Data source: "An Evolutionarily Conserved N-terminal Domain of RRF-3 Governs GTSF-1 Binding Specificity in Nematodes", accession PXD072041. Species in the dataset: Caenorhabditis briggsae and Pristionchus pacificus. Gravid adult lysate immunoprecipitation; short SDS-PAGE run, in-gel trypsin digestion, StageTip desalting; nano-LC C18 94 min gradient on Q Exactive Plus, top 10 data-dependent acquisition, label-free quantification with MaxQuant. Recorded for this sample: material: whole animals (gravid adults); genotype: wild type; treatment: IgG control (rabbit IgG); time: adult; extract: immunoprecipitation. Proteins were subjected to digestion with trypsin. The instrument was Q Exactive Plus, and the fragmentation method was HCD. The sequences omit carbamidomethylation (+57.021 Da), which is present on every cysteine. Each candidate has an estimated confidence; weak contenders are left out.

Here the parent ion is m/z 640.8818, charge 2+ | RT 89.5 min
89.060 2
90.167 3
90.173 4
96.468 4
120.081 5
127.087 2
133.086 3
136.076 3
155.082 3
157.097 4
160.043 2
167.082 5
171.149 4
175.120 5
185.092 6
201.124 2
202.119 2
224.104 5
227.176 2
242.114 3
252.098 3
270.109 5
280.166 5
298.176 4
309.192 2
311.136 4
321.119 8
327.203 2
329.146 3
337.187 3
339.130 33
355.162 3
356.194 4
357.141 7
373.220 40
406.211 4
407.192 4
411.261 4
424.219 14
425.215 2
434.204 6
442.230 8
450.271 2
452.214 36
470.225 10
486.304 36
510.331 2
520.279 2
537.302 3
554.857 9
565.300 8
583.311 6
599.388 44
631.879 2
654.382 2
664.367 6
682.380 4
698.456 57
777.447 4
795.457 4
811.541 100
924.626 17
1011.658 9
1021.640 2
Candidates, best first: {"DGPSILVLLPTR": 0.99}
Mods: none; Elemental formula: C58H101N15O17; Calculated monoisotopic mass: 1279.7500 Da; Error: -0.7 ppm; Bond coverage: 9 of 11; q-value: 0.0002; Precursor neutral mass: 1279.749 Da; Residues the ladder does not order: D1-G2, P10-T11
Assigned peaks: 175.120 y1, 373.220 y3, 486.304 y4, 599.388 y5, 698.456 y6, 811.541 y7, 924.626 y8, 1011.658 y9, 554.857 y10^2, 270.109 b3, 357.141 b4, 470.225 b5, 583.311 b6, 682.380 b7, 795.457 b8, 356.194 y3-NH3, 252.098 b3-H2O, 339.130 b4-H2O, 452.214 b5-H2O, 565.300 b6-H2O, 664.367 b7-H2O, 777.447 b8-H2O, 242.114 a3, 329.146 a4, 442.230 a5, 654.382 a7, 631.879 p-H2O^2, 127.087 int. GP-CO, 155.082 int. GP, 157.097 int. PS-CO, 167.082 int. PS-H2O, 185.092 int. PS, 201.124 int. SI, 227.176 int. IL, 280.166 int. PSI-H2O, 298.176 int. PSI, 411.261 int. PSIL, 510.331 int. PSILV